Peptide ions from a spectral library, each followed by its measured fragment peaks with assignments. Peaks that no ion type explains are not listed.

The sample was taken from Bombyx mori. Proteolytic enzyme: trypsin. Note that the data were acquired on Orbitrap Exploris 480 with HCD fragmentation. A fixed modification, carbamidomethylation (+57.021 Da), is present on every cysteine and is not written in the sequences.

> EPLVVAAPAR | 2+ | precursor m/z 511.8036
141.102	3	int. AP-CO
169.097	5	int. AP
171.113	4	int. VA
171.150	5	int. VV-CO
175.119	25	y1
183.150	7	int. PL-CO
185.165	32	int. LV-CO
199.108	11	a2
199.145	3	int. VV
209.093	13	b2-H2O
211.145	8	int. PL
213.160	7	int. LV
227.104	8	b2
310.214	4	int. PLV
322.177	5	b3-H2O
326.183	22	y3-NH3
340.191	4	b3
343.211	14	y3
397.220	4	y4-NH3
414.247	20	y4
421.246	13	b4-H2O
485.284	78	y5
584.353	100	y6
683.422	35	y7
796.509	19	y8
Certainty: almost certain

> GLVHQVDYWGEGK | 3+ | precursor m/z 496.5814
159.092	99	imm. W
171.113	100	b2
186.124	17	y2-H2O
204.135	66	y2
280.130	14	y5-NH3++
315.169	17	y3-H2O
365.195	13	int. VHQ
390.198	74	y4
480.221	22	int. HQVD
535.298	16	b5
576.281	39	y5
739.340	14	y6
749.394	35	b7
Certainty: almost certain

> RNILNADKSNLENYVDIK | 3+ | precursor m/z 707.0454
260.197	100	y2
384.237	22	b3
497.322	37	b4
497.778	20	b9-H2O++
506.782	17	b9++
563.803	15	b10++
611.363	38	b5
682.401	28	b6
684.867	17	b12++
741.885	22	b13++
751.399	23	y6
797.430	99	b7
880.443	36	y7
921.961	15	b16-NH3++
925.532	22	b8
930.470	53	b16++
993.523	17	y8
1107.563	19	y9
1194.611	25	y10
Certainty: almost certain